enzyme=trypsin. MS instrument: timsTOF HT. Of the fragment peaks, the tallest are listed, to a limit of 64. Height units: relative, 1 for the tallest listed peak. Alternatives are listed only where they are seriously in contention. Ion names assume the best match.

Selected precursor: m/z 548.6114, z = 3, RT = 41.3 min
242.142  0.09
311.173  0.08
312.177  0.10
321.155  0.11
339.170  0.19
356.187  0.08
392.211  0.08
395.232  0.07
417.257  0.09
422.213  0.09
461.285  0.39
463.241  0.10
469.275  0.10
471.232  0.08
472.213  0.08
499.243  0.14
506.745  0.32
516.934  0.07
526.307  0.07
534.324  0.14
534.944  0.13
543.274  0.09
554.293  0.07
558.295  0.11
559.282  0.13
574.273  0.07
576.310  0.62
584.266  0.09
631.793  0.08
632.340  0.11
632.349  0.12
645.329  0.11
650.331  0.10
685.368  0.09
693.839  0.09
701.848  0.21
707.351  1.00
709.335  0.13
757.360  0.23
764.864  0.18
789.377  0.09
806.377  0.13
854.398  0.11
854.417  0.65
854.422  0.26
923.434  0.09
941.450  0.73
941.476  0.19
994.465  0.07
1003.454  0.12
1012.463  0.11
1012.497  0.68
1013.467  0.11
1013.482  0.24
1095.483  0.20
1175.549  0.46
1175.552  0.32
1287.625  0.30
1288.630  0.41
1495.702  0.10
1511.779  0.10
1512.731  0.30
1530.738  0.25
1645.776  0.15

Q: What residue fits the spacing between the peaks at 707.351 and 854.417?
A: Gap of 147.066 observed, consistent with residue mass 147.068 for phenylalanine (F).

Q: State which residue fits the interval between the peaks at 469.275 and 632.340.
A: The observed gap, 163.065, agrees with the residue mass of tyrosine (Y), 163.063.

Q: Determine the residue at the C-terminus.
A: R = arginine.

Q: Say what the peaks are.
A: [(461.285, "y4"), (576.310, "y5"), (707.351, "y6"), (854.417, "y7"), (941.450, "y8"), (471.232, "y8 2+"), (1012.497, "y9"), (506.745, "y9 2+"), (1175.552, "y10"), (1288.630, "y11"), (701.848, "y12 2+"), (1530.738, "y13"), (356.187, "b3"), (469.275, "b4"), (632.340, "b5"), (558.295, "y5-H2O"), (559.282, "y5-NH3"), (923.434, "y8-H2O"), (994.465, "y9-H2O"), (1512.731, "y13-H2O"), (757.360, "y13-NH3 2+"), (339.170, "b3-NH3"), (685.368, "b6-H2O")]

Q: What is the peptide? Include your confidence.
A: IQNLYASFMDTGKR
Probability correct: 0.99

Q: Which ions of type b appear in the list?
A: b3, b4 and b5.

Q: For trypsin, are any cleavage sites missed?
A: 1 (after K13).